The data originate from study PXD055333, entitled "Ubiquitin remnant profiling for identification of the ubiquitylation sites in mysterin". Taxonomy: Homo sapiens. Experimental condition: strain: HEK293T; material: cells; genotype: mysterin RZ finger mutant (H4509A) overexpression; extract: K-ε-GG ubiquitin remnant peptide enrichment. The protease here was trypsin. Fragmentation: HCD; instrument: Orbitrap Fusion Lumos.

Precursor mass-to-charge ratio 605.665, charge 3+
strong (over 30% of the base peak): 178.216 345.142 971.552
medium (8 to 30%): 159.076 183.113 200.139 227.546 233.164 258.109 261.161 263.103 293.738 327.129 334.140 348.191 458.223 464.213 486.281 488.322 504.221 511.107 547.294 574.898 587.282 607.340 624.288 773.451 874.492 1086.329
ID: QVLC[Carbamidomethyl]TK[GG]PTGEVLLSR, fairly confident, 90%
Modifications: carbamidomethylation on C4 and a diglycine remnant of ubiquitin on K6
Chemical formula: C77H135N23O25S
Share of listed intensity explained: 35%
Backbone bonds with an ion: 5 of 14
Species: Homo sapiens
Measured neutral mass: 1813.973 Da
Residues whose order the peaks leave open: Q1-T5, G9-V11, L12-R15
Assignments:
y9	971.55
y8	874.49
y4	488.32
y7	773.45
a2	200.14
y9(2+)	486.28
y10(2+)	607.34
C[Carbamidomethyl]TK[GG] internal	504.22